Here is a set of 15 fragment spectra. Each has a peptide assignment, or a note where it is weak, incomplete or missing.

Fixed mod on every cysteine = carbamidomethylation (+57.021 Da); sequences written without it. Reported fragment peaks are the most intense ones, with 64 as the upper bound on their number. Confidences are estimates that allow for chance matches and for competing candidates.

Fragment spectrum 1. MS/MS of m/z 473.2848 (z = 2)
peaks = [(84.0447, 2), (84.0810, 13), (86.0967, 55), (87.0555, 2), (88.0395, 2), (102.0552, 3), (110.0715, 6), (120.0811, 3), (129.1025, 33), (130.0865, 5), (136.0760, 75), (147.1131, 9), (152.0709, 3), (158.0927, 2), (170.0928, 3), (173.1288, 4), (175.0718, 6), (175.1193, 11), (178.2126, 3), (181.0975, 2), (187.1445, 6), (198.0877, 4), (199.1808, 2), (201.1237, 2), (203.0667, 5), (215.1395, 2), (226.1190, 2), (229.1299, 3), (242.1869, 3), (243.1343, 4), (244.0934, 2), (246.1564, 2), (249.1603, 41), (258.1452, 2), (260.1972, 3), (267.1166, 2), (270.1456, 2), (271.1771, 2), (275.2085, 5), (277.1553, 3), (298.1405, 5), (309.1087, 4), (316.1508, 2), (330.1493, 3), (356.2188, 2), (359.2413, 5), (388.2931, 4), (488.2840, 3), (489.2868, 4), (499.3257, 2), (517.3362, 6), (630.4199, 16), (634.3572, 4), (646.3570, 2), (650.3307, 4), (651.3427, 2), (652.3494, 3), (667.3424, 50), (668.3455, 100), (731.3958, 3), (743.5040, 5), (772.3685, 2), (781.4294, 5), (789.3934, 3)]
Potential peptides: {"N[Deamidated]SILEIKK": 0.99}
Matched peaks: 147.1131 y(1), 275.2085 y(2), 388.2931 y(3), 517.3362 y(4), 630.4199 y(5), 743.5040 y(6), 203.0667 b(2), 316.1508 b(3), 129.1025 y(1)-H2O, 130.0865 y(1)-NH3, 499.3257 y(4)-H2O, 298.1405 b(3)-H2O, 88.0395 a(1), 175.0718 a(2), 356.2188 internal ILE, 84.0447 imm(E-H2O), 84.0810 imm(K-NH3), 86.0967 imm(L/I), 102.0552 imm(E)

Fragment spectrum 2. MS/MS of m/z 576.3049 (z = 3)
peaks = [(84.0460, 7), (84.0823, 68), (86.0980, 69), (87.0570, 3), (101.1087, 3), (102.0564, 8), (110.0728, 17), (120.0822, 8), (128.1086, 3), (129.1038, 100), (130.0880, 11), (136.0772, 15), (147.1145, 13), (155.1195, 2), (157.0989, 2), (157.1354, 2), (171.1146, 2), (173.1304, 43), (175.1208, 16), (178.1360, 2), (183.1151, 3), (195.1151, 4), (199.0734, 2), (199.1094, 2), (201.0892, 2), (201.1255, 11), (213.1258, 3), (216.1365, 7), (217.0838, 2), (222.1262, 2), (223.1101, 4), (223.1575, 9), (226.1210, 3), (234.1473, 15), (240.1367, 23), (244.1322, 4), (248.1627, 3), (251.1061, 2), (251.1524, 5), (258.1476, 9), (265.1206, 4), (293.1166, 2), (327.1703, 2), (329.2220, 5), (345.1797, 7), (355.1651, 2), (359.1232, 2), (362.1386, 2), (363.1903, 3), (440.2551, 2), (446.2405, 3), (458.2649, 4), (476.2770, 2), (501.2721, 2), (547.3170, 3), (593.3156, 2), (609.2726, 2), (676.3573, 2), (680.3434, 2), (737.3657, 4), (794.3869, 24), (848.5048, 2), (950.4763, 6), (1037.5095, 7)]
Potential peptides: none found

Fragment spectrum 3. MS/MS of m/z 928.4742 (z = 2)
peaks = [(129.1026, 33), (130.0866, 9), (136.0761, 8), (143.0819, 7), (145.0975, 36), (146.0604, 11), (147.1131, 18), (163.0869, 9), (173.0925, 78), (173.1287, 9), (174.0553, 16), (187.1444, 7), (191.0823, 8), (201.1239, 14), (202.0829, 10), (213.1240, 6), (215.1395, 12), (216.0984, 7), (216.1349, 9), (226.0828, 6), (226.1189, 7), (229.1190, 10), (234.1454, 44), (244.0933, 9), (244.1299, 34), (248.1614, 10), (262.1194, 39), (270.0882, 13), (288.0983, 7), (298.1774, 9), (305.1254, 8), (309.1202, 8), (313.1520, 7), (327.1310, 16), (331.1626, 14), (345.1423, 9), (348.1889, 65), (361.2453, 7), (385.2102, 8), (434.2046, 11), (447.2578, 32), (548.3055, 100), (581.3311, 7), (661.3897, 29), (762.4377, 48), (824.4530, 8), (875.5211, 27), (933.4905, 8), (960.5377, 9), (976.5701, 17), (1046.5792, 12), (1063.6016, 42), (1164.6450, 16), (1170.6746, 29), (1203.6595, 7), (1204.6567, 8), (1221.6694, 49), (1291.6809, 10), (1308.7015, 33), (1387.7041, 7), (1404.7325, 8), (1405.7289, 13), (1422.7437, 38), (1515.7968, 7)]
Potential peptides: no peptide assigned

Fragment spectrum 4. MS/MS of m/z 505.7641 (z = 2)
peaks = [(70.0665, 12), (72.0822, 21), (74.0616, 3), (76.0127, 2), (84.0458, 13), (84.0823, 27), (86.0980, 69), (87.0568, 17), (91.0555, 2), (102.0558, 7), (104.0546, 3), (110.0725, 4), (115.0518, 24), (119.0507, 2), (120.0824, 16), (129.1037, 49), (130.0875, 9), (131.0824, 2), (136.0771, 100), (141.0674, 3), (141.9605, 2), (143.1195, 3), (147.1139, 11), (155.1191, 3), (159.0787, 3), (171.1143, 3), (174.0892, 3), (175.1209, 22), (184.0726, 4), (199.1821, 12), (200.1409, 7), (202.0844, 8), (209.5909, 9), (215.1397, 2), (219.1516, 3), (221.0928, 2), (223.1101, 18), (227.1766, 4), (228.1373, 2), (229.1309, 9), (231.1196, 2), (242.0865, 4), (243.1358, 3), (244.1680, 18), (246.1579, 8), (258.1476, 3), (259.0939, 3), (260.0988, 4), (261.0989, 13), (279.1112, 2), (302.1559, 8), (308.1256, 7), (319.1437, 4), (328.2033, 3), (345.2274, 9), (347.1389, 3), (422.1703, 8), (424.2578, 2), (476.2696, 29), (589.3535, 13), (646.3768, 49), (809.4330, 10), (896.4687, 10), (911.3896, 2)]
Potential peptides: {"[Acetyl]-ASYGIMVAR selected as M+1": 0.99}
Matched peaks: 175.1209 y(1), 246.1579 y(2), 345.2274 y(3), 476.2696 y(4), 589.3535 y(5), 646.3768 y(6), 809.4330 y(7), 896.4687 y(8), 229.1309 y(2)-NH3, 328.2033 y(3)-NH3, 143.1195 internal GI-CO, 171.1143 internal GI, 221.0928 internal YG, 231.1196 internal MV, 302.1559 internal GIM, 308.1256 internal SYG, 72.0822 imm(V), 86.0980 imm(L/I), 104.0546 imm(M), 136.0771 imm(Y)

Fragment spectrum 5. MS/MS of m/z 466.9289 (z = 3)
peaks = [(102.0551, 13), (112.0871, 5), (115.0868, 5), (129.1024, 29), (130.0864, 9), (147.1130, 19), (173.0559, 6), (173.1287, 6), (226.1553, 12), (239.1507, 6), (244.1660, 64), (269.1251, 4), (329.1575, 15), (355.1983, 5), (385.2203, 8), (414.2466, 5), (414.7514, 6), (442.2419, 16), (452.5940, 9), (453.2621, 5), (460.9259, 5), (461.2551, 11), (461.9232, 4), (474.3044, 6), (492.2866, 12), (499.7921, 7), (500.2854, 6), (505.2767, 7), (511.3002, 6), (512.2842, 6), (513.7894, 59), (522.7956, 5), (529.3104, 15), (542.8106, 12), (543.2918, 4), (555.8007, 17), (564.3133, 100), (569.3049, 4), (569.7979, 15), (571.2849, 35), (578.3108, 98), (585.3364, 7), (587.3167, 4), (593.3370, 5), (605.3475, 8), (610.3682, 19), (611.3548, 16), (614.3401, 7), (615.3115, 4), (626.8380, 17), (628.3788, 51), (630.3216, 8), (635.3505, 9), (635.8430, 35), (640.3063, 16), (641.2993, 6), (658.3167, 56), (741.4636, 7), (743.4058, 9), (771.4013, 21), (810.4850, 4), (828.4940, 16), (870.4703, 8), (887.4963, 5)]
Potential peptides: no reliable match

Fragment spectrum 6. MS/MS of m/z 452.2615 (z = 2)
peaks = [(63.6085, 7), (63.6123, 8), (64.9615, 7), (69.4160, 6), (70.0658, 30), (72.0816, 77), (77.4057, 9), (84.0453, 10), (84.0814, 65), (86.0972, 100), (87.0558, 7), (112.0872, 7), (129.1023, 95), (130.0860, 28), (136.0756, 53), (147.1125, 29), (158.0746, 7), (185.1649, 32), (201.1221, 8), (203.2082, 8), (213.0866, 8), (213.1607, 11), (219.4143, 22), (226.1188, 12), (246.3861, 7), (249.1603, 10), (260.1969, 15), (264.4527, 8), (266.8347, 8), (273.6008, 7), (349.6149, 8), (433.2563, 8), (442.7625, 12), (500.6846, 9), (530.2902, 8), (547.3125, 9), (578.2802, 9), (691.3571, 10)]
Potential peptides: not identified

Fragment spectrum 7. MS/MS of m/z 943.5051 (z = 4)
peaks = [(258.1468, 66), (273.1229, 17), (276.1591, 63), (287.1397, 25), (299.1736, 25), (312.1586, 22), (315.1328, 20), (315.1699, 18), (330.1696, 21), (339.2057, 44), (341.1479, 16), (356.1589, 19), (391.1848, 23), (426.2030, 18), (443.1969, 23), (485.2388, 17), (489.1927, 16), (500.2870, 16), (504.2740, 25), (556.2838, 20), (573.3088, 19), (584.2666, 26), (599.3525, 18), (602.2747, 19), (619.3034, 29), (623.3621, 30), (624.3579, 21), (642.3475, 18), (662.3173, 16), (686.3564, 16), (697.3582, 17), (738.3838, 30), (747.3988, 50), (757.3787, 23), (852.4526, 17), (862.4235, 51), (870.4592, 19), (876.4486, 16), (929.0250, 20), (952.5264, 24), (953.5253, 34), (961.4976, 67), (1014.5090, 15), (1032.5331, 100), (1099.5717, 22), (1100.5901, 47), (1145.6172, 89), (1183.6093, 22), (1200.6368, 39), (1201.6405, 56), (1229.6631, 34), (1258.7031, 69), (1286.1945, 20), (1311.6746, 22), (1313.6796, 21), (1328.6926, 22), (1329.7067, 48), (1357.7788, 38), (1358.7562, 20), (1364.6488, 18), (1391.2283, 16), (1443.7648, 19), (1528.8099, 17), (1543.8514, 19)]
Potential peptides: {"VETQGSIGIEN[Deamidated]ALTEEEIKNASVVILAVDKDIDEK": 0.95}
Matched peaks: 276.1591 y(2), 391.1848 y(3), 504.2740 y(4), 619.3034 y(5), 747.3988 y(6), 862.4235 y(7), 961.4976 y(8), 1032.5331 y(9), 1145.6172 y(10), 573.3088 y(10) 2+, 1258.7031 y(11), 1357.7788 y(12), 1543.8514 y(14), 929.0250 y(17) 2+, 1229.6631 y(22) 2+, 1286.1945 y(23) 2+, 1443.7648 y(26) 2+, 1528.8099 y(28) 2+, 330.1696 b(3), 602.2747 b(6), 1014.5090 b(10), 1313.6796 b(13), 258.1468 y(2)-H2O, 312.1586 b(3)-H2O, 584.2666 b(6)-H2O, 697.3582 b(7)-H2O, 273.1229 internal QGS, 287.1397 internal TQG, 315.1699 internal GSIG, 489.1927 internal TEEE

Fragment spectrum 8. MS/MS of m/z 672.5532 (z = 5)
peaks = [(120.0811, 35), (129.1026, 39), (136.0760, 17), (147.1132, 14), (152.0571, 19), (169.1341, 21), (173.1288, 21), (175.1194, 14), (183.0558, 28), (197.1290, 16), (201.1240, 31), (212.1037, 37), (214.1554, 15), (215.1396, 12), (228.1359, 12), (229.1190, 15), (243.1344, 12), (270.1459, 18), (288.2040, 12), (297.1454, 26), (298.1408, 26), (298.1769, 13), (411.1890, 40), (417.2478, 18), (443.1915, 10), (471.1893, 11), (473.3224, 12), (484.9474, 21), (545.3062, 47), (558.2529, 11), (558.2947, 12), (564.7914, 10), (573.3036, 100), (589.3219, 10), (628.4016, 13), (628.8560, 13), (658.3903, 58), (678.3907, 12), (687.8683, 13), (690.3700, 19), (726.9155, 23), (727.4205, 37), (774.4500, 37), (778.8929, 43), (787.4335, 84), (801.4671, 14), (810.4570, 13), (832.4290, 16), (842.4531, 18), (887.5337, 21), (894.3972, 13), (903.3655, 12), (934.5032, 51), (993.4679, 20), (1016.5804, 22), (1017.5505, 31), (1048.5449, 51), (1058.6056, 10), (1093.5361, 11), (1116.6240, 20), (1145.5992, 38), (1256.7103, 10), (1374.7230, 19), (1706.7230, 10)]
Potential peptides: unassigned

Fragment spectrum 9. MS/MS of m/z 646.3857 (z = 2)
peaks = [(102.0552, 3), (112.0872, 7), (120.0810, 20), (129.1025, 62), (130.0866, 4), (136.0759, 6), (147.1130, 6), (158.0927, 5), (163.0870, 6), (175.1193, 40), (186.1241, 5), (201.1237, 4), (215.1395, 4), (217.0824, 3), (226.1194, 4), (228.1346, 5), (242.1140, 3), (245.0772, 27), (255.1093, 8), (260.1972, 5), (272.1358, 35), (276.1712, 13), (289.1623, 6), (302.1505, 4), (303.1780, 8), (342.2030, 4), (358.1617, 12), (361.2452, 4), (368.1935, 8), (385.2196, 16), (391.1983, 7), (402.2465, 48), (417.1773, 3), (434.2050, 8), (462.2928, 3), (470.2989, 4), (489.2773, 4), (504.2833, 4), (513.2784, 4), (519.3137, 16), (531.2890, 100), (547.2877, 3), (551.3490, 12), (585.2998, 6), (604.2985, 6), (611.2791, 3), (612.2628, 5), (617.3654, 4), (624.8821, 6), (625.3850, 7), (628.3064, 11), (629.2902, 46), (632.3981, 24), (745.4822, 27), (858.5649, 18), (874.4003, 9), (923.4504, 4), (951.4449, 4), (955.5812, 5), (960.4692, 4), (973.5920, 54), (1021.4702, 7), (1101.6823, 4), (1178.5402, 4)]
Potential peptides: {"[Acetyl]-FKDIILGTTLK selected as M+1": 0.90}
Matched peaks: 147.1130 y(1), 260.1972 y(2), 361.2452 y(3), 462.2928 y(4), 519.3137 y(5), 632.3981 y(6), 745.4822 y(7), 858.5649 y(8), 973.5920 y(9), 1101.6823 y(10), 551.3490 y(10) 2+, 129.1025 y(1)-H2O, 130.0866 y(1)-NH3, 955.5812 y(9)-H2O, 342.2030 internal DII, 470.2989 internal KDII, 120.0810 imm(F)

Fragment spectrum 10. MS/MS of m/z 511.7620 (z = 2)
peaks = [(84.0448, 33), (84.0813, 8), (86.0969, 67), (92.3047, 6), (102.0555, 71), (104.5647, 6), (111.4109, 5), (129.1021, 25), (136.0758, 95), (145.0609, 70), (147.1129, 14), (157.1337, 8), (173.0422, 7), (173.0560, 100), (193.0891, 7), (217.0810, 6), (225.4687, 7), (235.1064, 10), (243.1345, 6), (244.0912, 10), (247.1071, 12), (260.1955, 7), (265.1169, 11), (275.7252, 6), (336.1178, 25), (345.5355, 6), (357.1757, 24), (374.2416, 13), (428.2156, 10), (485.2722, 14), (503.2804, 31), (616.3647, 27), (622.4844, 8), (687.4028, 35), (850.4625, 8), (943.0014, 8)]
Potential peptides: {"[Acetyl]-EYAIENLK selected as M+1": 0.99}
Matched peaks: 147.1129 y(1), 260.1955 y(2), 374.2416 y(3), 503.2804 y(4), 616.3647 y(5), 687.4028 y(6), 850.4625 y(7), 129.1021 y(1)-H2O, 485.2722 y(4)-H2O, 243.1345 y(4)-H2O 2+, 357.1757 internal IEN, 428.2156 internal AIEN, 84.0448 imm(E-H2O), 84.0813 imm(K-NH3), 86.0969 imm(L/I), 102.0555 imm(E), 136.0758 imm(Y)

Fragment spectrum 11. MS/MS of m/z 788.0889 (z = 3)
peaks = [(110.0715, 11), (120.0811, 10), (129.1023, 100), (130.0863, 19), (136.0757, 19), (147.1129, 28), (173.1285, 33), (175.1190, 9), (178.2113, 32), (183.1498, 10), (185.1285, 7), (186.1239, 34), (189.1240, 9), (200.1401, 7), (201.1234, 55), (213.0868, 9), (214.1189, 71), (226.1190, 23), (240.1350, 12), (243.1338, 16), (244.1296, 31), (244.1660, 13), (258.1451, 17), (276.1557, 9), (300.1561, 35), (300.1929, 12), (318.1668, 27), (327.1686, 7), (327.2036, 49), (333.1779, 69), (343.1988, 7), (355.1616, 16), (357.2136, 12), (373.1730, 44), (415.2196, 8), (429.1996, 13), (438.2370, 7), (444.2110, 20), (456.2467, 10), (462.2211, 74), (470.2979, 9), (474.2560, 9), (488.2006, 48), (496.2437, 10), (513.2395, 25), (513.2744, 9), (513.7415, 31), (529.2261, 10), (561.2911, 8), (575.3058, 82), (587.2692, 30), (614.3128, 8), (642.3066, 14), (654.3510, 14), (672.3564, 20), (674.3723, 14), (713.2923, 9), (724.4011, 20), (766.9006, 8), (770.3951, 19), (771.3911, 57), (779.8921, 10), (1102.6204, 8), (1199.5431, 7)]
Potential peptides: no confident match

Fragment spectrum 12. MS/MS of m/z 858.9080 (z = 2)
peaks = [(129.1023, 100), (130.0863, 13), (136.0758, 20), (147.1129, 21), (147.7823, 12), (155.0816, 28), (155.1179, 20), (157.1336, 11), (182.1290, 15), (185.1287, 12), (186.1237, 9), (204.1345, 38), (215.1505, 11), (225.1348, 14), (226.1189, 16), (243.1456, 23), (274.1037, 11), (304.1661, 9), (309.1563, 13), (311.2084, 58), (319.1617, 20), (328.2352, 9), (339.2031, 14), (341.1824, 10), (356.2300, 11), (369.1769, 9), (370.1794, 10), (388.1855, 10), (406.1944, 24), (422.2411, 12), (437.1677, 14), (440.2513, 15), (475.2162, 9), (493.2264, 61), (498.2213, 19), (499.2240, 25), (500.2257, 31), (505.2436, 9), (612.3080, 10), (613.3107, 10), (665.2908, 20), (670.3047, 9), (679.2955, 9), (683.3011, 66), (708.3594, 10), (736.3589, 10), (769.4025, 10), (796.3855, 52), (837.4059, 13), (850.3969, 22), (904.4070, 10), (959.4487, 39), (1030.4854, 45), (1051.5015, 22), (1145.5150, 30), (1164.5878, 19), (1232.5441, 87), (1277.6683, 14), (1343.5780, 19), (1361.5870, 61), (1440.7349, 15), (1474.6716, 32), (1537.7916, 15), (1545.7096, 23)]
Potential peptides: unidentified

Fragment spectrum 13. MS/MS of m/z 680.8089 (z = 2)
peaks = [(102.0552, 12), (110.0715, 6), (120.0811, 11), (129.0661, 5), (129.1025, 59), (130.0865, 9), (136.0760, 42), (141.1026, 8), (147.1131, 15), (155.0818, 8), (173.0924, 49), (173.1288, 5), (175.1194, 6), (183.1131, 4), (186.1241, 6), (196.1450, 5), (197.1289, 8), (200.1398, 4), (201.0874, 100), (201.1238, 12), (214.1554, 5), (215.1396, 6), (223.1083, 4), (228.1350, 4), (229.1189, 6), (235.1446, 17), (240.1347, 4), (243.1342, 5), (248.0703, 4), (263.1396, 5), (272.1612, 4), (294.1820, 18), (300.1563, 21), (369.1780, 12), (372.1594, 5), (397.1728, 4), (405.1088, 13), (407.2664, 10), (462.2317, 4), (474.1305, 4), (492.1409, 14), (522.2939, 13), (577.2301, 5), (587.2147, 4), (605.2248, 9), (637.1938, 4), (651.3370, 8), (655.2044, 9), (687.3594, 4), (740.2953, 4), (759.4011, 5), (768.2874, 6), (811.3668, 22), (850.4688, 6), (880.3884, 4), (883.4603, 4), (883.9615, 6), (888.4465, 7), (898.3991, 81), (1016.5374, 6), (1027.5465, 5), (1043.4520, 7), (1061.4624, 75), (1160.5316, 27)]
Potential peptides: {"AEVYSCEDLFK": 0.99}
Matched peaks: 147.1131 y(1), 294.1820 y(2), 407.2664 y(3), 522.2939 y(4), 651.3370 y(5), 811.3668 y(6), 898.3991 y(7), 1061.4624 y(8), 1160.5316 y(9), 201.0874 b(2), 300.1563 b(3), 129.1025 y(1)-H2O, 130.0865 y(1)-NH3, 880.3884 y(7)-H2O, 1043.4520 y(8)-H2O, 173.0924 a(2), 272.1612 a(3), 201.1238 internal EV-CO, 229.1189 internal EV, 235.1446 internal VY-CO, 248.0703 internal SC, 263.1396 internal VY, 405.1088 internal CED, 492.1409 internal SCED, 102.0552 imm(E), 120.0811 imm(F), 136.0760 imm(Y)

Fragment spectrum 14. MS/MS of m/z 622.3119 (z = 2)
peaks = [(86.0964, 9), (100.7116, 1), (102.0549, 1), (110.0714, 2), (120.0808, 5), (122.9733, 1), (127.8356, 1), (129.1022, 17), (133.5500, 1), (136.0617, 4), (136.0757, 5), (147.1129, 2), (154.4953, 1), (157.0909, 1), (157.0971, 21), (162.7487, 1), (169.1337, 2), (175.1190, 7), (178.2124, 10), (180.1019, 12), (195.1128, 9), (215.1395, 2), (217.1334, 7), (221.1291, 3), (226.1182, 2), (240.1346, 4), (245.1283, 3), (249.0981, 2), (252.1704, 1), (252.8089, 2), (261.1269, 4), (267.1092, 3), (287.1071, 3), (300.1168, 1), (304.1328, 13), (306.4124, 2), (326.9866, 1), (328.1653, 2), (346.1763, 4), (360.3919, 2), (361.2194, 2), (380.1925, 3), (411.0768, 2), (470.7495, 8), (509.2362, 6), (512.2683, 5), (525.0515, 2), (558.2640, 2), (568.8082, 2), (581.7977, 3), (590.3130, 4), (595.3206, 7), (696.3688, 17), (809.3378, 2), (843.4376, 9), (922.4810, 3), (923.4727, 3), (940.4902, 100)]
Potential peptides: {"[Acetyl]-IM[Oxidation]PFTSFSVR selected as M+1": 0.90}
Matched peaks: 175.1190 y(1), 361.2194 y(3), 595.3206 y(5), 696.3688 y(6), 843.4376 y(7), 940.4902 y(8), 470.7495 y(8) 2+, 922.4810 y(8)-H2O, 217.1334 internal PF-CO, 245.1283 internal PF, 328.1653 internal PFT-H2O, 346.1763 internal PFT, 86.0964 imm(L/I), 120.0808 imm(F), 923.4727 y(8)-H2O iso1

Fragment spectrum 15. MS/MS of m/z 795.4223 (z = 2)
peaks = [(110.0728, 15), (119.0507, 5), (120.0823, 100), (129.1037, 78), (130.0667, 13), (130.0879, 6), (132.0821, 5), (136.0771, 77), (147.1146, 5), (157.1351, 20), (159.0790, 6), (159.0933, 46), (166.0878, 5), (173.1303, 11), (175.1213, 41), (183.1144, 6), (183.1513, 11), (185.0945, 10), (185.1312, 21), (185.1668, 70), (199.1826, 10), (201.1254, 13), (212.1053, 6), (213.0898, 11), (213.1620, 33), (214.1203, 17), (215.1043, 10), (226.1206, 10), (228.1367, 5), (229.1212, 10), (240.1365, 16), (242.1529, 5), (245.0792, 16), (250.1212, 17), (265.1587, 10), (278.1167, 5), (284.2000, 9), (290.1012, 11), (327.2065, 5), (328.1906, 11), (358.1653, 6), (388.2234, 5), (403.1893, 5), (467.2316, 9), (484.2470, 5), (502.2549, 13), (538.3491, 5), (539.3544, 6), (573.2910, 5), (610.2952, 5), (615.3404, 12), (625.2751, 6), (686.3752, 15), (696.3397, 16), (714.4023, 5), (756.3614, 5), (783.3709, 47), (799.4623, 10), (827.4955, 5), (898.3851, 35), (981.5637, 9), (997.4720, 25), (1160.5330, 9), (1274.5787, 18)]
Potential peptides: none found

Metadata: Species: Borreliella burgdorferi.